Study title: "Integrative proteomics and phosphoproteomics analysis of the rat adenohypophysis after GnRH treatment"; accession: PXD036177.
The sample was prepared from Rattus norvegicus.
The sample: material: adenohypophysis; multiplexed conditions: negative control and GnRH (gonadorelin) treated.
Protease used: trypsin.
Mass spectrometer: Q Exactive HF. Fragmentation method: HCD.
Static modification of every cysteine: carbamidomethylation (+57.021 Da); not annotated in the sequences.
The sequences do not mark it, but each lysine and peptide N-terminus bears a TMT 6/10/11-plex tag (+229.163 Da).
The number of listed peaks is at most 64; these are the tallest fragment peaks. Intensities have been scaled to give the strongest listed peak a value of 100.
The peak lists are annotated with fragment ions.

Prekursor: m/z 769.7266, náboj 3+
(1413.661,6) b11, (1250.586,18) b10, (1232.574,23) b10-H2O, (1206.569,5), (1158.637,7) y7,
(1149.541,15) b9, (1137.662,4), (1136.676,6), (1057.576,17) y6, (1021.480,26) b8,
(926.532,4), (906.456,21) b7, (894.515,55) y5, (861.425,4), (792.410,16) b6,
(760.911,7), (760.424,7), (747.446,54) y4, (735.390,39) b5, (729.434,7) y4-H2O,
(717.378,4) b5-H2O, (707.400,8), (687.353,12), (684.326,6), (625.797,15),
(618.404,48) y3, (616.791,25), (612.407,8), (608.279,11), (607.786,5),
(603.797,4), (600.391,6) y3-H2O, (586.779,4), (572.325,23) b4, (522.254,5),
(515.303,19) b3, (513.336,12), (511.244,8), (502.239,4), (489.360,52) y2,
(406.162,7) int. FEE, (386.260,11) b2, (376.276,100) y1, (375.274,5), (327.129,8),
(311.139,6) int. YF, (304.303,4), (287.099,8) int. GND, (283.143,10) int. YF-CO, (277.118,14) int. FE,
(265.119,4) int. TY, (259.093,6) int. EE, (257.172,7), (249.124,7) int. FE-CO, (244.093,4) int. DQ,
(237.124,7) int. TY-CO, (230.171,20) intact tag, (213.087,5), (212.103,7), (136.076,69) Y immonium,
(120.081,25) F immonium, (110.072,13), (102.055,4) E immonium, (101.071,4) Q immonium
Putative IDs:
* GVEGYGNDQTYFEEIK (very strong)
Modified residues: only the fixed ones | Monoisotopic mass: 2306.1472 Da | Mass error: +4.6 ppm | Matched intensity: 78% | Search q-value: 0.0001